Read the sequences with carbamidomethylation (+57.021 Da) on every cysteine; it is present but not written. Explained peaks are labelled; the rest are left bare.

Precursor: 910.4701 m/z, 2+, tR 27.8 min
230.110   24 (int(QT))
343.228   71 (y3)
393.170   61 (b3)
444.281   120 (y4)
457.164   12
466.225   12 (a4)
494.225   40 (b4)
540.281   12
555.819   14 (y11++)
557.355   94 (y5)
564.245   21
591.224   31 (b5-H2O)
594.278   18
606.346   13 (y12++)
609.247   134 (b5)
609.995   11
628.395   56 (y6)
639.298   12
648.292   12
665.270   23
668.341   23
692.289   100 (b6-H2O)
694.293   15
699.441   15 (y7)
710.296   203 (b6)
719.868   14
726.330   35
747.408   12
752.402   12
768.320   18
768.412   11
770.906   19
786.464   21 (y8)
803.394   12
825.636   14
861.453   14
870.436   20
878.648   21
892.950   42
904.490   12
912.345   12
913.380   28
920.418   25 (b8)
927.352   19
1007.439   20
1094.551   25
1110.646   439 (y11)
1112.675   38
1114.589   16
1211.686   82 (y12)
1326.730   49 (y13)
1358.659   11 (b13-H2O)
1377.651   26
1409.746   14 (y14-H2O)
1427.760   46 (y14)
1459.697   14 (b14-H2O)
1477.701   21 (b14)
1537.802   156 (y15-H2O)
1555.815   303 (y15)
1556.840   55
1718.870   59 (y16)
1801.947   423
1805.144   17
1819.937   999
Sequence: TYQTDTPLNSAAITPVK
Probability: 99%
Elemental formula: C80H130N20O28; Calculated monoisotopic mass: 1818.9363 Da; Bond coverage: 13 of 16; Protein: Eukaryotic translation initiation factor 3 subunit I (TIF34, A0A9W4UWF8); Position in protein: 270-286; Taxon: Periconia digitata; Observed mass: 1818.926 Da; Order not shown by the fragments: P7-L8, P15-K17

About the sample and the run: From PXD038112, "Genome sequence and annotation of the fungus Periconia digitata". The biological material was derived from Periconia digitata. The sample: strain: Y3 (CNCM I-4278); material: mycelium. Protein cleavage by trypsin. The experiment used timsTOF Pro as its mass spectrometer.